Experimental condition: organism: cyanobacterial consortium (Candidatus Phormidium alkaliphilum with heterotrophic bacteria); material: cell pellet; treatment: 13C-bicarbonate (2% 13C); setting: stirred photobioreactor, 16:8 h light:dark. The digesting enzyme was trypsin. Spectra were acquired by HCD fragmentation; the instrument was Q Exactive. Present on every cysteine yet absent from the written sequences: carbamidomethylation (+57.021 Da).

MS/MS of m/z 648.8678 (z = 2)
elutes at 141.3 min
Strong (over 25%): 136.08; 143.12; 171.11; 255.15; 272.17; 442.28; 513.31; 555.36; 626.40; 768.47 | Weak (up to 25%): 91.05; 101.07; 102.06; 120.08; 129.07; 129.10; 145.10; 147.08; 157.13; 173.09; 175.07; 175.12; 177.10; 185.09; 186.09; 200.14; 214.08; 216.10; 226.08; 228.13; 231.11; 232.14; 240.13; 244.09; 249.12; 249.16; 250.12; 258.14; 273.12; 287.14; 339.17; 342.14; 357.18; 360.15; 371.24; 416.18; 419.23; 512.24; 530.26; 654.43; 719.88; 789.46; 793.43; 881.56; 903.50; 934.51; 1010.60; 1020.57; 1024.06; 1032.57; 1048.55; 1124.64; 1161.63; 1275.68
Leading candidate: TANELNVPLLGR
Reliability: 0.98
PTMs: none
Intensity explained: 25%
Bond coverage: 8 of 11
Neutral mass: 1295.721 Da
Order not fixed by the main ion series: T1-A2, P8-L10
Fragment matches:
* 102.06 = imm E
* 145.10 = a2
* 173.09 = b2
* 175.12 = y1
* 232.14 = y2
* 287.14 = b3
* 339.17 = internal-NEL-H2O
* 357.18 = internal-NEL
* 416.18 = b4
* 555.36 = y5
* 654.43 = y6
* 768.47 = y7
* 881.56 = y8
* 934.51 = b9-H2O
* 1010.60 = y9
* 1124.64 = y10